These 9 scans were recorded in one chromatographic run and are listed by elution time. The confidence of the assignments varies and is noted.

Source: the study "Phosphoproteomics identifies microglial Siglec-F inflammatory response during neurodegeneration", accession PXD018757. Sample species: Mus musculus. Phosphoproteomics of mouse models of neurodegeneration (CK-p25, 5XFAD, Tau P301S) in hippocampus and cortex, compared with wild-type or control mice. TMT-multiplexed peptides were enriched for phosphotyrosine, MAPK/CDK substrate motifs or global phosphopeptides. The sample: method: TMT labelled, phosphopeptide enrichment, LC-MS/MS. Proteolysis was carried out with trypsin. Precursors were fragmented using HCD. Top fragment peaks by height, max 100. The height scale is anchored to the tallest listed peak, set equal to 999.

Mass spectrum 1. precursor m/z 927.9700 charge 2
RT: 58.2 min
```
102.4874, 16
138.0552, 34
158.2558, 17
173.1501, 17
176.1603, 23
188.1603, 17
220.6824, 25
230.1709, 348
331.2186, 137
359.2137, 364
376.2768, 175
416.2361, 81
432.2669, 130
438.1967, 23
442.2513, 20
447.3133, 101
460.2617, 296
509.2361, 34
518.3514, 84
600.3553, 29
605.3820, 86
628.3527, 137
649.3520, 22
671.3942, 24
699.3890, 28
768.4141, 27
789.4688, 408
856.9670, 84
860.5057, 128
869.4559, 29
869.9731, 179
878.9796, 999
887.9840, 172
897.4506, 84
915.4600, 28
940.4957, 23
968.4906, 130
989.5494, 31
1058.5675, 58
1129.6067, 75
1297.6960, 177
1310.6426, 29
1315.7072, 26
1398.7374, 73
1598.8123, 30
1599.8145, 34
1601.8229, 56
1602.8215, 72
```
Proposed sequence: [TMT6plex]-ETPAAS[Phospho]EAPSSAAK[TMT6plex]
Confidence in the match: confident
Next best: nothing close
Labelled peaks:
230.1709: intact tag
331.2186: a1
359.2137: b1
376.2768: y1
432.2669: a2
442.2513: b2-18
447.3133: y2
460.2617: b2
518.3514: y3
600.3553: a4
605.3820: y4
628.3527: b4
649.3520: y12-98(2+)
671.3942: a5
699.3890: b5
768.4141: b6-98
789.4688: y6
860.5057: y7
878.9796: parent-98(2+)
897.4506: b7-98
968.4906: b8-98
989.5494: y8
1058.5675: y9-98
1129.6067: y10-98
1297.6960: y12-98
1310.6426: b12-98
1398.7374: y13-98

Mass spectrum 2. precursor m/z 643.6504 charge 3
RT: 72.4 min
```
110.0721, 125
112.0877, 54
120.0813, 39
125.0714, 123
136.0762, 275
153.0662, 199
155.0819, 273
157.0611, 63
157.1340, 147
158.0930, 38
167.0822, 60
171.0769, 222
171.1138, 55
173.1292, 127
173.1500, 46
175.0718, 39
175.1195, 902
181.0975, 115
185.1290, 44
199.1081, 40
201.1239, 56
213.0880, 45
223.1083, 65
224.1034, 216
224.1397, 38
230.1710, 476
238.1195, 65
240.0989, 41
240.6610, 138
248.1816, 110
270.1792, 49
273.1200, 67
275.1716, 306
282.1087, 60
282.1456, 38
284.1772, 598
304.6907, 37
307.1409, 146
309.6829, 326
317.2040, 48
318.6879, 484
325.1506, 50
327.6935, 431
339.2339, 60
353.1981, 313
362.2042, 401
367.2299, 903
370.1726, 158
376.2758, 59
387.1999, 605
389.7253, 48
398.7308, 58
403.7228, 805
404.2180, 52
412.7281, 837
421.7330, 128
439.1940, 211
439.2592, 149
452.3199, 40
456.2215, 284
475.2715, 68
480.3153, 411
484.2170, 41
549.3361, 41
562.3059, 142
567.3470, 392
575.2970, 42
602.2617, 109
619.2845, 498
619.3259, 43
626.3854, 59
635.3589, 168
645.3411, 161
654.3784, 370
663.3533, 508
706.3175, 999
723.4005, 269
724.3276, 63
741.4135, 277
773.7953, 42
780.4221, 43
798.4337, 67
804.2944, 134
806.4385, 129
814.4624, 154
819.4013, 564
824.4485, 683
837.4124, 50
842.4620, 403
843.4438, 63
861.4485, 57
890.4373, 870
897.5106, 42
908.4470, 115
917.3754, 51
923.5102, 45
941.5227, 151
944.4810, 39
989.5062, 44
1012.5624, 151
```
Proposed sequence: [TMT6plex]-HLSSSTVAISYS[Phospho]PDR
Confidence in the match: confident
Next best: nothing close
Labelled peaks:
110.0721: H immonium
112.0877: R-17 immonium
136.0762: Y immonium
157.0611: int. SS-18
157.1340: int. AI-28
158.0930: y1-17
171.1138: int. VA
173.1292: int. LS-28
175.0718: int. SS
175.1195: y1
185.1290: int. AI
201.1239: int. LS
213.0880: int. PD
230.1710: intact tag
240.6610: b2(2+)
273.1200: y2-17
275.1716: b3-18(2+)
284.1772: b3(2+)
318.6879: b4-18(2+)
327.6935: b4(2+)
339.2339: a1
362.2042: b5-18(2+)
367.2299: b1
370.1726: y3-17
387.1999: y3
412.7281: b6-18(2+)
421.7330: b6(2+)
452.3199: a2
456.2215: y4-98
480.3153: b2
549.3361: b3-18
567.3470: b3
619.2845: y5-98
626.3854: a4
654.3784: b4
706.3175: y6-98
723.4005: b5-18
741.4135: b5
804.2944: y6
814.4624: a6
819.4013: y7-98
824.4485: b6-18
842.4620: b6
890.4373: y8-98
917.3754: y7
923.5102: b7-18
941.5227: b7
989.5062: y9-98
1012.5624: b8

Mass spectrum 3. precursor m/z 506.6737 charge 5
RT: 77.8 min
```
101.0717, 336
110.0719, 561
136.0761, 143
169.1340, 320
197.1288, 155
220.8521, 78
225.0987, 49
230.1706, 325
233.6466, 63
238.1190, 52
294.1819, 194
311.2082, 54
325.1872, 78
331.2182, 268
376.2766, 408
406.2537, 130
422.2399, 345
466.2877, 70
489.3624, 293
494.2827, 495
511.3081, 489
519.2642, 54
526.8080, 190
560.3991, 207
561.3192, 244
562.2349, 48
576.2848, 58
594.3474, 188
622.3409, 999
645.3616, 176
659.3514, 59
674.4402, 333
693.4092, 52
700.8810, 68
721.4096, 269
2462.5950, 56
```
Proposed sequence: [TMT6plex]-TYQVPPVQPAS[Phospho]PGSHNALK[TMT6plex]
Confidence in the match: confident
Next best: nothing close
Labelled peaks:
101.0717: Q immonium
110.0719: H immonium
136.0761: Y immonium
169.1340: int. VP-28
197.1288: int. VP
225.0987: int. SH
230.1706: intact tag
294.1819: int. VPP
325.1872: int. QVP
331.2182: b1
376.2766: y1
406.2537: y5(2+)
422.2399: int. QVPP
466.2877: a2
489.3624: y2
494.2827: b2
526.8080: y8(2+)
560.3991: y3
561.3192: y9-98(2+)
594.3474: a3
622.3409: b3
645.3616: y11-98(2+)
674.4402: y4
721.4096: b4

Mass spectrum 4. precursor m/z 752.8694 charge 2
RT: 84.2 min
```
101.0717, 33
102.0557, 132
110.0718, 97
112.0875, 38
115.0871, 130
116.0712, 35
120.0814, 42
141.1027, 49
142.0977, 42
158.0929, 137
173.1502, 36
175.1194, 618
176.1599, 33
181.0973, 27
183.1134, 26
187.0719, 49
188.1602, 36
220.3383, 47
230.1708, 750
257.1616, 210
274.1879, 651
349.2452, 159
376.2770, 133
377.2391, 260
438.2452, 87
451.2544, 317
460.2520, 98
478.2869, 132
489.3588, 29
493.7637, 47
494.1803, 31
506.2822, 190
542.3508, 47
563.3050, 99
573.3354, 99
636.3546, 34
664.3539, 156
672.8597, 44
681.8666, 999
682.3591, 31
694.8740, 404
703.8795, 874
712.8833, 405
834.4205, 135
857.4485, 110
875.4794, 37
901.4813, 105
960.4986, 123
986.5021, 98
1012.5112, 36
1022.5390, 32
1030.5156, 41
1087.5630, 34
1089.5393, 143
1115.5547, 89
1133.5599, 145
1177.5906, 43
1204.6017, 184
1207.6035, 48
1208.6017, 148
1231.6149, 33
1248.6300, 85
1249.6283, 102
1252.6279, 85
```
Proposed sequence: [TMT6plex]-FEGTTS[Phospho]LGEVR
Confidence in the match: likely
Next best: [TMT6plex]-FEGTT[Phospho]SLGEVR - unlikely
The fragments leave the site open.
Labelled peaks, assuming the first:
102.0557: E immonium
112.0875: R-17 immonium
120.0814: F immonium
158.0929: y1-17
175.1194: y1
187.0719: int. EG
230.1708: intact tag
257.1616: y2-17
274.1879: y2
349.2452: a1
377.2391: b1
460.2520: y4
478.2869: a2
506.2822: b2
563.3050: b3
573.3354: y5
636.3546: a4
664.3539: b4
703.8795: parent-98(2+)
834.4205: b6-98
901.4813: y9-98
1030.5156: y10-98
1133.5599: b9-98

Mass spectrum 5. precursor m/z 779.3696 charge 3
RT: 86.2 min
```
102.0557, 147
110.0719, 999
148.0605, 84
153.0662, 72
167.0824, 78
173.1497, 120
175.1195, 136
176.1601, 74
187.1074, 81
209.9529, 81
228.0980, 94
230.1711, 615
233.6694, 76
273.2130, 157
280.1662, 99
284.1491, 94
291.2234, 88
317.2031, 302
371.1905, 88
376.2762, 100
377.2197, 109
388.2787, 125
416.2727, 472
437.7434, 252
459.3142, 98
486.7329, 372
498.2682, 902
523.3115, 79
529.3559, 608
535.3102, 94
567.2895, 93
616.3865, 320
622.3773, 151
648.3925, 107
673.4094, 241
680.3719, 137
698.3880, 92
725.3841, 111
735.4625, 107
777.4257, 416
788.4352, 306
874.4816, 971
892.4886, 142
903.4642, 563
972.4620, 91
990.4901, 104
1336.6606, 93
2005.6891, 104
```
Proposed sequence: [TMT6plex]-SVLSGDDSTGSEPPLS[Phospho]PPER
Confidence in the match: confident
Next best: nothing close
Labelled peaks:
102.0557: E immonium
175.1195: y1
230.1711: intact tag
284.1491: y5-98(2+)
317.2031: b1
388.2787: a2
416.2727: b2
437.7434: y8-98(2+)
486.7329: y8(2+)
498.2682: y4
529.3559: b3
567.2895: y5-98
616.3865: b4
673.4094: b5
680.3719: y6-98
777.4257: y7-98
788.4352: b6
874.4816: y8-98
903.4642: b7
972.4620: y8
990.4901: b8

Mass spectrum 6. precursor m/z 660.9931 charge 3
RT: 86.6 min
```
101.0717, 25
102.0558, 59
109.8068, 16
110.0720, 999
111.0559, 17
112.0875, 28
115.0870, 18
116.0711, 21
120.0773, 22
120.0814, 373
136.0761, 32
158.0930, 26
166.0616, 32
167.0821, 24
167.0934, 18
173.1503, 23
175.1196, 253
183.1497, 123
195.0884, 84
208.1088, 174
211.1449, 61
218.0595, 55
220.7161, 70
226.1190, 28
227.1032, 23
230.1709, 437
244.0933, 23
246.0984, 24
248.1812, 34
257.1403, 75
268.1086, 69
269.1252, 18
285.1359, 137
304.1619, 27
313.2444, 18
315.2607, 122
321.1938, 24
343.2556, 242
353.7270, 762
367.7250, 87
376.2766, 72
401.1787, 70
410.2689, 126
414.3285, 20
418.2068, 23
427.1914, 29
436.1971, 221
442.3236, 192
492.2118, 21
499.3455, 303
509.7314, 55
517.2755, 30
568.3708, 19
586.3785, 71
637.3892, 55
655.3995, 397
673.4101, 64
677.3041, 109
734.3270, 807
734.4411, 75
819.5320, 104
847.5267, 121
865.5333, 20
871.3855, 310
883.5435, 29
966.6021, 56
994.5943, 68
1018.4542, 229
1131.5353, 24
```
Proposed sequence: [TMT6plex]-LVGSS[Phospho]PIFHGC[Carbamidomethyl]VNER
Confidence in the match: confident
Next best: nothing close
Labelled peaks:
102.0558: E immonium
110.0720: H immonium
112.0875: R-17 immonium
120.0814: F immonium
158.0930: y1-17
167.0934: int. HG-28
175.1196: y1
183.1497: int. PI-28
195.0884: int. HG
211.1449: int. PI
218.0595: int. GC[Carbamidomethyl]
230.1709: intact tag
244.0933: int. NE
257.1403: int. FH-28
285.1359: int. FH
304.1619: y2
315.2607: a1
343.2556: b1
401.1787: y3-17
414.3285: a2
418.2068: y3
427.1914: y7-18(2+)
436.1971: y7(2+)
442.3236: b2
499.3455: b3
509.7314: y8(2+)
517.2755: y4
568.3708: b4-18
586.3785: b4
655.3995: b5-98
677.3041: y5
734.3270: y6
865.5333: b7-98
871.3855: y7
1018.4542: y8
1131.5353: y9

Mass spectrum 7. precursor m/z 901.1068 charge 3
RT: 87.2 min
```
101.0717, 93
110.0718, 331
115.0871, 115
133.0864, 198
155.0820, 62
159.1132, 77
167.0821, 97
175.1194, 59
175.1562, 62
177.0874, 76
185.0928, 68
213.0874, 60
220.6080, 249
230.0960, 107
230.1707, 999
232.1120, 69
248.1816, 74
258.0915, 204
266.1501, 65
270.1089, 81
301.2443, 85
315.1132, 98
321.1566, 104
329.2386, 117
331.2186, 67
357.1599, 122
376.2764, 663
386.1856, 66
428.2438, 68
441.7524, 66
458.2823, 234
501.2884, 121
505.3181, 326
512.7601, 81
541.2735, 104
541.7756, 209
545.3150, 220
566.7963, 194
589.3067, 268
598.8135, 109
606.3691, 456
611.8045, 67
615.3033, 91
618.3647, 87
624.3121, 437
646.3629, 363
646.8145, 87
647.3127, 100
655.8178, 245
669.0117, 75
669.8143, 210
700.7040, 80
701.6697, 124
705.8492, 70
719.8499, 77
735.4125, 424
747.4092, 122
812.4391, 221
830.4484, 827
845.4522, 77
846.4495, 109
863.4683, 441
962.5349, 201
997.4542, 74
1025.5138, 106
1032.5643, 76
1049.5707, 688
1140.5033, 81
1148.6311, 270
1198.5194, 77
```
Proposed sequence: [TMT6plex]-VESTTT[Phospho]PDGPC[Carbamidomethyl]VVSVQETEK[TMT6plex]
Confidence in the match: confident
Next best: nothing close
Labelled peaks:
101.0717: Q immonium
155.0820: int. GP
185.0928: int. PD-28
213.0874: int. PD
230.0960: int. PC[Carbamidomethyl]-28
230.1707: intact tag
258.0915: int. PC[Carbamidomethyl]
270.1089: int. PDG
301.2443: a1
315.1132: int. GPC[Carbamidomethyl]
329.2386: b1
357.1599: int. PC[Carbamidomethyl]V
376.2764: y1
458.2823: b2
505.3181: y2
545.3150: b3
606.3691: y3
618.3647: a4
646.3629: b4
735.4125: y4
747.4092: b5
830.4484: b6-98
845.4522: y5-18
846.4495: y5-17
863.4683: y5
962.5349: y6
1049.5707: y7
1140.5033: b8
1148.6311: y8

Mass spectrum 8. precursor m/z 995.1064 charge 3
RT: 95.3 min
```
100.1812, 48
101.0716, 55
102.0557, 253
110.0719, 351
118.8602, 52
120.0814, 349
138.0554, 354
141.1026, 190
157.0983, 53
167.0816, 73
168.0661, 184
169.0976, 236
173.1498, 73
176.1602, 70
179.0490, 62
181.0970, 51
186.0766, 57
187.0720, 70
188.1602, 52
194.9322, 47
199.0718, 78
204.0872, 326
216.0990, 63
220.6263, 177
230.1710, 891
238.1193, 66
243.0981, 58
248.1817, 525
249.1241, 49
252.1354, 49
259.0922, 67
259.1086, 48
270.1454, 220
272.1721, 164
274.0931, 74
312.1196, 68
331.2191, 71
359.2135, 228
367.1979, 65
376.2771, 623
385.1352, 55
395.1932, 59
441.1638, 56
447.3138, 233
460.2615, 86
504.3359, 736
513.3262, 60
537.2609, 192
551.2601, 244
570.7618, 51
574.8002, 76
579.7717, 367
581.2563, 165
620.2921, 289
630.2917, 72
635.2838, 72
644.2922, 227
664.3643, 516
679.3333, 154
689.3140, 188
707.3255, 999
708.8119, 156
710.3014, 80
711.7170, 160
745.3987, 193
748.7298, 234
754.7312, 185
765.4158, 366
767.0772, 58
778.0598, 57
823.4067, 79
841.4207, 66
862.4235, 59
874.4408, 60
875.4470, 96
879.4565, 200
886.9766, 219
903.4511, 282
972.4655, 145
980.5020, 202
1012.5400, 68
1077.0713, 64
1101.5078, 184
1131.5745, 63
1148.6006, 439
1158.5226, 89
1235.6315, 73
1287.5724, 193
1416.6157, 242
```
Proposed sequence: [TMT6plex]-ETC[Carbamidomethyl]SPVS[Phospho]EGEEFSSPATNTC[Carbamidomethyl]GAK[TMT6plex]
Confidence in the match: confident
Next best: nothing close
Labelled peaks:
102.0557: E immonium
120.0814: F immonium
141.1026: int. PA-28
169.0976: int. PA
187.0720: int. EG
216.0990: int. TN
230.1710: intact tag
252.1354: int. PAT-18
259.0922: int. EE
270.1454: int. PAT
331.2191: a1
359.2135: b1
376.2771: y1
447.3138: y2
460.2615: b2
504.3359: y3
574.8002: y9(2+)
620.2921: b3
664.3643: y4
679.3333: a4
689.3140: b4-18
707.3255: b4
765.4158: y5
862.4235: y6-17
875.4470: a6
879.4565: y6
903.4511: b6
972.4655: b7-98
980.5020: y7
1101.5078: b8-98
1131.5745: y9-17
1148.6006: y9
1158.5226: b9-98
1235.6315: y10
1287.5724: b10-98
1416.6157: b11-98

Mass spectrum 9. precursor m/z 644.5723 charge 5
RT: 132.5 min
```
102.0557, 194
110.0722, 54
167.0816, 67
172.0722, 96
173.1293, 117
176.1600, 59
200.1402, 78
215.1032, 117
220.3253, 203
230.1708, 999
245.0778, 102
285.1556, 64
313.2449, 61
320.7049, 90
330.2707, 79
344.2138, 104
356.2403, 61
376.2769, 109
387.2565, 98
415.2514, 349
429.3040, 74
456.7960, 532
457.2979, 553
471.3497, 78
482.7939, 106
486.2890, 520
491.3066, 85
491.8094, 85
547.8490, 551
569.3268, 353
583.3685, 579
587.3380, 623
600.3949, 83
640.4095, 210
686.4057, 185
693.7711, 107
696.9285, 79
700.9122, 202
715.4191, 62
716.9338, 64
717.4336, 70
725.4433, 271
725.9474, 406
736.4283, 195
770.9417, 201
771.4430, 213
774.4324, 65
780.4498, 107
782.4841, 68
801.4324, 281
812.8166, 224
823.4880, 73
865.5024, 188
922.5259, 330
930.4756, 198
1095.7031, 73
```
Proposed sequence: [TMT6plex]-NAATVDELK[TMT6plex]ASIGNIALS[Phospho]PSPVRK[TMT6plex]
Confidence in the match: confident
Next best: nothing close
Labelled peaks:
102.0557: E immonium
172.0722: int. GN
215.1032: int. VD
230.1708: intact tag
245.0778: int. DE
285.1556: int. IGN
344.2138: b1
356.2403: y4-17(2+)
376.2769: y1
387.2565: a2
415.2514: b2
429.3040: int. K[TMT6plex]A
456.7960: y6(2+)
457.2979: y6(2+) M+1
471.3497: int. LK[TMT6plex]
486.2890: b3
491.3066: y7-98(2+)
491.8094: y7-98(2+) M+1
547.8490: y8-98(2+)
569.3268: b4-18
583.3685: y9-98(2+)
587.3380: b4
600.3949: int. ELK[TMT6plex]
686.4057: b5
696.9285: y11-98(2+)
700.9122: b9(2+)
715.4191: int. DELK[TMT6plex]
725.4433: y12-98(2+)
725.9474: y12-98(2+) M+1
736.4283: b10(2+)
770.9417: b11-18(2+)
771.4430: b11-18(2+) M+1
774.4324: y12(2+)
801.4324: b6
930.4756: b7